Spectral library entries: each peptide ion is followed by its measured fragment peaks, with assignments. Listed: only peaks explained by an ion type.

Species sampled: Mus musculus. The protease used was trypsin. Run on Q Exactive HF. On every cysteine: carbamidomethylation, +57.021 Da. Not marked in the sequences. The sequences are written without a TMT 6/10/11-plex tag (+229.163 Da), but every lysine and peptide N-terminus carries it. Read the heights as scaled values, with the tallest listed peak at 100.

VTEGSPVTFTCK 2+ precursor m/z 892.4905
[120.0811,2] "imm. F"
[169.1339,4] "internal PV-CO"
[197.1285,3] "internal PV"
[230.1706,100] "cleaved tag"
[249.1234,2] "internal TF"
[280.1658,3] "internal PVT-H2O"
[298.1765,4] "internal PVT"
[301.2441,24] "a1"
[329.2390,28] "b1"
[376.2765,19] "y1"
[402.2923,3] "a2"
[430.2875,12] "b2"
[531.3356,7] "a3"
[536.3074,16] "y2"
[541.3195,2] "b3-H2O"
[559.3302,16] "b3"
[616.3517,16] "b4"
[637.3556,18] "y3"
[675.3896,14] "a5"
[685.3740,5] "b5-H2O"
[703.3843,24] "b5"
[784.4249,14] "y4"
[800.4360,2] "b6"
[871.5127,4] "a7"
[883.4819,2] "prec-H2O 2+"
[885.4723,18] "y5"
[899.5067,9] "b7"
[982.5476,3] "b8-H2O"
[984.5406,3] "y6"
[1000.5540,6] "b8"
[1081.5929,16] "y7"
[1119.6272,2] "a9"
[1129.6085,2] "b9-H2O"
[1147.6191,3] "b9"
[1168.6267,2] "y8"
[1225.6489,4] "y9"
[1354.6874,2] "y10"
[1455.7375,5] "y11"
How sure: 0.99

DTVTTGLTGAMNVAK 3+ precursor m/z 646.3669
[104.0535,16] "imm. M"
[141.0660,3] "internal TG-H2O"
[143.1181,4] "internal GL-CO"
[159.0766,13] "internal TG"
[171.1130,3] "internal GL"
[186.1236,8] "internal NV-CO"
[197.1295,4] "internal LT-H2O"
[214.1190,4] "internal NV"
[215.1392,4] "internal LT"
[230.1141,8] "internal TGA"
[230.1705,42] "cleaved tag"
[246.0910,12] "internal MN"
[254.1502,11] "internal TGL-H2O"
[272.1609,4] "internal TGL"
[345.1977,8] "b1"
[376.2762,49] "y1"
[418.2522,4] "a2"
[446.2450,23] "b2"
[447.3134,100] "y2"
[517.3186,9] "a3"
[527.3035,3] "b3-H2O"
[545.3143,35] "b3"
[546.3820,25] "y3"
[628.3518,12] "b4-H2O"
[643.3989,7] "y4-NH3"
[660.4260,26] "y4"
[719.4127,3] "a5"
[729.3986,10] "b5-H2O"
[747.4103,19] "b5"
[774.4351,3] "y5-NH3"
[786.4216,16] "b6-H2O"
[791.4670,8] "y5"
[804.4315,83] "b6"
[889.5244,6] "a7"
[917.5165,18] "b7"
[1057.5721,3] "b9-H2O"
[1075.5879,8] "b9"
[1146.6243,7] "b10"
How sure: 0.99